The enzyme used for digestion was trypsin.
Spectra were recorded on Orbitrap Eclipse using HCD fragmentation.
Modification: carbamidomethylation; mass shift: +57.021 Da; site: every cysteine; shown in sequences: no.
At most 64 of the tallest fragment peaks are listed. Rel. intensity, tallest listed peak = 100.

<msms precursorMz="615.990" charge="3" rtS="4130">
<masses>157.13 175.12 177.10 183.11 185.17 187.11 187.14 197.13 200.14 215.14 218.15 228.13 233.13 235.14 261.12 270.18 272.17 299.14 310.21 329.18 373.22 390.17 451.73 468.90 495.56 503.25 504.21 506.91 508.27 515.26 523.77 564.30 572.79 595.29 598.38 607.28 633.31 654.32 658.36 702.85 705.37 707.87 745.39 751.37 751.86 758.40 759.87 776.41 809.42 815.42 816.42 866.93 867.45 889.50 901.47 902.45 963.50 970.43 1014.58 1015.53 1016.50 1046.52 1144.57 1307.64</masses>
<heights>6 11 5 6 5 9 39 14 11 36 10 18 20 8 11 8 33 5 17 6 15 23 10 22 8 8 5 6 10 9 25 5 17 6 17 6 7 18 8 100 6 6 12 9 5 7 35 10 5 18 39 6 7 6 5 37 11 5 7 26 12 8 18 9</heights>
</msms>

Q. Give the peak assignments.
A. {"y1": 175.12, "y3": 373.22, "y5": 598.38, "y6": 758.40, "y7": 815.42, "y8": 902.45, "y8^2": 451.73, "y9": 1015.53, "y9^2": 508.27, "y10": 1144.57, "y10^2": 572.79, "y11": 1307.64, "y11^2": 654.32, "y12^2": 702.85, "y13^2": 759.87, "y13^3": 506.91, "y14^2": 816.42, "y15^2": 866.93, "b2": 215.14, "b2-H2O": 197.13, "b3-H2O": 310.21, "a2": 187.14, "IN-CO internal": 200.14, "IN internal": 228.13, "PY-CO internal": 233.13, "PY internal": 261.12, "TIN internal": 329.18, "PYE internal": 390.17, "PYEI internal": 503.25, "NPYE internal": 504.21}

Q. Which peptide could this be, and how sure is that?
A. LTINPYEISGCPKPTR, very strong, 99%
Probably co-isolated: GVLFASGQNLAR/2 at m/z 616.84, with b3 270.18, y6 658.36, y7 745.39, y9 963.50